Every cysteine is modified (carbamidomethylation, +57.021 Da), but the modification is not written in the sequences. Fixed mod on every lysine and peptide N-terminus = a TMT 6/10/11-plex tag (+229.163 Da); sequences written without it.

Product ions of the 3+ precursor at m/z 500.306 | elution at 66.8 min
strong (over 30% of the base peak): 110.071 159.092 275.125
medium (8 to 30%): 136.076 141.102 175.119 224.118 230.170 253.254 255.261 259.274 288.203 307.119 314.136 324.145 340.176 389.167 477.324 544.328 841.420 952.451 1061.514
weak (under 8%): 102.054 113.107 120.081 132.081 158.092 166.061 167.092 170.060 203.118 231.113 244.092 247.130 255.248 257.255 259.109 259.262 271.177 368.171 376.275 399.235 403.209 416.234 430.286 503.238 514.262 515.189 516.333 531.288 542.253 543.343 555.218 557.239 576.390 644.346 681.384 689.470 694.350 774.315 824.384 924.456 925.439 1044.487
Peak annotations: 376.275 y1 +K, 477.324 y2 +T, 576.390 y3 +V, 689.470 y4 +L, 430.286 b2 +VT, 544.328 b3 +N, 681.384 b4 +H, 516.333 a3, 102.054 immonium E, 110.071 immonium H, 230.170 whole tag
Proposed peptide: VTNHELVTK, probability 99%
Mods: only the fixed ones
Molecular formula: C61[13C]8H117N15[15N]2O19
Calculated monoisotopic mass: 1497.8921 Da
Share of listed intensity explained: 28%
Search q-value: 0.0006
Protein: SOWAHA-C winged helix-turn-helix domain-containing protein (MGAL_10B068090, A0A8B6E649)
Protein's organism: Mytilus galloprovincialis
Precursor neutral mass: 1497.896 Da
Order taken from the database: V1-T2

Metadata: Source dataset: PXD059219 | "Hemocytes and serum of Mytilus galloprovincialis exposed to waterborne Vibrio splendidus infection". Sample organism: Mytilus galloprovincialis. Recorded for this sample: run type: fraction series; material: hemocytes; tmt mix: 5 control and 5 Vibrio splendidus infected pools; fraction: high pH fraction 5. Protease for the digest: trypsin. Mass spectrometer: LTQ Orbitrap Elite.